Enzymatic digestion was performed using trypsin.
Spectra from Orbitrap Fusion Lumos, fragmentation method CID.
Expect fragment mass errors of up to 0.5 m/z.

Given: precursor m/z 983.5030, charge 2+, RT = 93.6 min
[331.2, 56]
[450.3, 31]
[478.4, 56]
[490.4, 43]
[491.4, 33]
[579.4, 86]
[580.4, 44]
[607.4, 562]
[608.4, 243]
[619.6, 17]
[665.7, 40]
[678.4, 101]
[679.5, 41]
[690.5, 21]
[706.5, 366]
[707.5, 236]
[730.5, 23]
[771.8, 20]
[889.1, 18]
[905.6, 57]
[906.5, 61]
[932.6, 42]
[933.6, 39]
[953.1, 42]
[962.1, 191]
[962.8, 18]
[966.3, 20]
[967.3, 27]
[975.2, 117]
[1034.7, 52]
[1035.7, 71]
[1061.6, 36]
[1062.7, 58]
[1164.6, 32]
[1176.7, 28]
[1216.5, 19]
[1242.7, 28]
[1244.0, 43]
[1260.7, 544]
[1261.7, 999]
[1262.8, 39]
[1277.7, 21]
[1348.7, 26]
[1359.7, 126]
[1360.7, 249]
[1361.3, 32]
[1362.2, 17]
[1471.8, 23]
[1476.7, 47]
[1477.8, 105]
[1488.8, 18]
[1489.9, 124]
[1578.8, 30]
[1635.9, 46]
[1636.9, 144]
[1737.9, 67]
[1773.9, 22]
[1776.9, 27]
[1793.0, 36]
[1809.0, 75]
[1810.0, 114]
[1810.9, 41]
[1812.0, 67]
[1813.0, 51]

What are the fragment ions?
y4 = 490.4 | y6 +AE = 690.5 | y8 +NT = 905.6 | y9 +E = 1034.7 | y11 +PE = 1260.7 | y12 +V = 1359.7 | y13 +E = 1488.8 | y14 +F = 1635.9 | b1 +(tmt)-T = 331.2 | b2 +F = 478.4 | b3 +E = 607.4 | b4 +V = 706.5 | b6 +PE = 932.6 | b7 +E = 1061.6 | b11 = 1476.7 | y11-H2O = 1242.7 | y13-NH3 = 1471.8 | b14-H2O = 1773.9 | a2 = 450.3 | a3 = 579.4 | a4 = 678.4 | b3 isotope = 608.4

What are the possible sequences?
(tmt)-TFEVPEENTAETITR (prob. 0.99)

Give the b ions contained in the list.
b1, b2, b3, b4, b6, b7 and b11.